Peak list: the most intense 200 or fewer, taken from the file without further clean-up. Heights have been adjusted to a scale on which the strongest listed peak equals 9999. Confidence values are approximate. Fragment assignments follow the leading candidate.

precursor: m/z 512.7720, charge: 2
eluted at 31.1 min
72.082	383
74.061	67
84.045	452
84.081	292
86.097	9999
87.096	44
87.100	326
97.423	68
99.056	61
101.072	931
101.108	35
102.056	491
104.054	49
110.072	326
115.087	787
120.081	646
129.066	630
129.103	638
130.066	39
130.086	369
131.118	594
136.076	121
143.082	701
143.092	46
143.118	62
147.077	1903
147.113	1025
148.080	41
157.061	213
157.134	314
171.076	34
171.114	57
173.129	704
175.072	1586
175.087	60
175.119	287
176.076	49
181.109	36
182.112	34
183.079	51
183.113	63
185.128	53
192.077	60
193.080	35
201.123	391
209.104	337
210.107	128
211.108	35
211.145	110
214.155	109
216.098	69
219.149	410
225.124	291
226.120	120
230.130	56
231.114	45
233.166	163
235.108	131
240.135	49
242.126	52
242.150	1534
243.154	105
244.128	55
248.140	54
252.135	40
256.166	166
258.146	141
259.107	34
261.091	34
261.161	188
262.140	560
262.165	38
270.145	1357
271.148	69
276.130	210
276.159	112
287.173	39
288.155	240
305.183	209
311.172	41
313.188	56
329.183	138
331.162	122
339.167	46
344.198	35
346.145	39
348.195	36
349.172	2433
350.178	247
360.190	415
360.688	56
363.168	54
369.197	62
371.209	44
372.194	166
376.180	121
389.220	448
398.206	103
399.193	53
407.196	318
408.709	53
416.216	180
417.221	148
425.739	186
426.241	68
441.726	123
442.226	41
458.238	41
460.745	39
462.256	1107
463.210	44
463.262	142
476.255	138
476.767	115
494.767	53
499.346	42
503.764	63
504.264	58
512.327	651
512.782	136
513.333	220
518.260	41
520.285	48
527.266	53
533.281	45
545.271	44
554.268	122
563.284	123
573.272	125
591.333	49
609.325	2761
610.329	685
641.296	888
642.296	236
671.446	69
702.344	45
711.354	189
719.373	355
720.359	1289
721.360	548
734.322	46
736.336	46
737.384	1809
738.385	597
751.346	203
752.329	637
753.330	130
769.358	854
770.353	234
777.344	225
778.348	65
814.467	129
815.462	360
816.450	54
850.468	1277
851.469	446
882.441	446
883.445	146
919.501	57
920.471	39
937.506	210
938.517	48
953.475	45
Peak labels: 147.113: y1 +K; 262.140: y2 +D; 349.172: y3 +S; 462.256: y4 +I; 609.325: y5 +F; 737.384: y6 +Q; 369.197: y6++; 850.468: y7 +L; 425.739: y7++; 937.506: y8 +S; 175.072: b2 +SS; 288.155: b3 +L; 416.216: b4 +Q; 563.284: b5 +F; 129.103: y1-H2O; 130.086: y1-NH3; 244.128: y2-H2O; 331.162: y3-H2O; 719.373: y6-H2O; 720.359: y6-NH3; 360.190: y6-H2O++; 920.471: y8-NH3; 460.745: y8-NH3++; 157.061: b2-H2O; 270.145: b3-H2O; 398.206: b4-H2O; 545.271: b5-H2O; 147.077: a2; 503.764: p-H2O++; 173.129: int SL-CO; 183.113: int SL-H2O; 201.123: int SL; 214.155: int LQ-CO; 233.166: int FI-CO; 242.150: int LQ; 248.140: int QF-CO; 261.161: int FI; 276.130: int QF; 311.172: int SLQ-H2O; 329.183: int SLQ; 348.195: int FIS; 389.220: int LQF; 476.255: int SLQF; 84.045: Imm-Q-NH3; 84.081: Imm-K-NH3; 86.097: Imm-L/I; 101.072: Imm-Q; 101.108: Imm-K; 120.081: Imm-F; 87.100: Imm-L/I isotope; 148.080: a2 isotope; 176.076: b2 isotope; 243.154: int LQ isotope; 262.165: int FI isotope; 271.148: b3-H2O isotope; 350.178: y3 isotope; 360.688: y6-H2O++ isotope; 426.241: y7++ isotope; 463.262: y4 isotope; 504.264: p-H2O++ isotope; 610.329: y5 isotope; 721.360: y6-NH3 isotope; 738.385: y6 isotope; 851.469: y7 isotope; 938.517: y8 isotope
Leading candidate: SSLQFISDK
Match probability: 0.99
Formula: C45H73N11O16
Explained intensity: 71%
Cleavages seen: 8 of 8
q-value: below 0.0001
Taxon: Photorhabdus laumondii
Another precursor seems to contribute: AAIQSFMEK (2+, m/z 512.76): 143.082: b2; 256.166: b3; 276.159: y2; 407.196: y3; 554.268: y4; 641.296: y5; 769.358: y6; 882.441: y7; 953.475: y8

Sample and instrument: Organism(s): Photorhabdus laumondii. Cleaved with trypsin. Instrument for these spectra: Q Exactive.